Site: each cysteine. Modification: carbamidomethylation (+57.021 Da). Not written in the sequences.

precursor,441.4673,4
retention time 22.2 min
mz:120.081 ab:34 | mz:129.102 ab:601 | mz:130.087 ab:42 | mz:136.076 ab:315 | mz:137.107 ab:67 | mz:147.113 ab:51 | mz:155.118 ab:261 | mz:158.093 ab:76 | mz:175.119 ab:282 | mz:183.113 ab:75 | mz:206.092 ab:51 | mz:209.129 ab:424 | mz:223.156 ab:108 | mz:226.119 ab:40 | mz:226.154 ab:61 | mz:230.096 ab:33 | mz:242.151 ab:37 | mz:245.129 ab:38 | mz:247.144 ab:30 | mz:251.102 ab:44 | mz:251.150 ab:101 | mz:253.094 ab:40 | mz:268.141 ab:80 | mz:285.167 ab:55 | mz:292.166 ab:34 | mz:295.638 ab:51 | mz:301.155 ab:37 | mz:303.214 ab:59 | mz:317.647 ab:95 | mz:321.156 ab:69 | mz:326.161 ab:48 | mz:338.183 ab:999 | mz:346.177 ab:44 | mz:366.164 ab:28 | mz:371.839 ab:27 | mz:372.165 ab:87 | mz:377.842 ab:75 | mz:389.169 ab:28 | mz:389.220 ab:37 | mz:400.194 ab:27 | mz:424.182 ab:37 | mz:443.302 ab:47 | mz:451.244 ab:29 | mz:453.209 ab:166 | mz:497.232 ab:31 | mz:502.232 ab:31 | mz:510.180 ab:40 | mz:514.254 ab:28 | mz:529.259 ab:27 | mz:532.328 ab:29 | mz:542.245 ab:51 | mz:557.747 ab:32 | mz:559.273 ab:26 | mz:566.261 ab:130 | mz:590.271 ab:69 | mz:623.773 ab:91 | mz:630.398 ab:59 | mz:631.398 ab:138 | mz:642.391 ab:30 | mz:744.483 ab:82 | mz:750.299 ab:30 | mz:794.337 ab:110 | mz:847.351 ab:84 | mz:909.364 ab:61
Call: [Delta:H(2)C(2)]-AKYKDQRPCHDYR (0.80)
Measured neutral mass: 1761.840 Da
Peaks accounted for: 136.076 is Y immonium | 158.093 is y1-NH3 | 175.119 is y1 | 209.129 is b2-NH3 | 226.154 is b2 | 253.094 is HD internal | 285.167 is QR internal | 292.166 is KY internal | 295.638 is y4^2+ | 321.156 is y2-NH3 | 338.183 is y2 | 377.842 is y8^3+ | 389.220 is b3 | 400.194 is DQR internal | 424.182 is y6^2+ | 453.209 is y3 | 502.232 is y7^2+ | 510.180 is PCHD internal | 557.747 is y8-NH3^2+ | 566.261 is y8^2+ | 590.271 is y4 | 623.773 is y9^2+ | 750.299 is y5 | 847.351 is y6

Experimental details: Cleaved with trypsin. Precursors were fragmented using HCD; instrument: Q Exactive.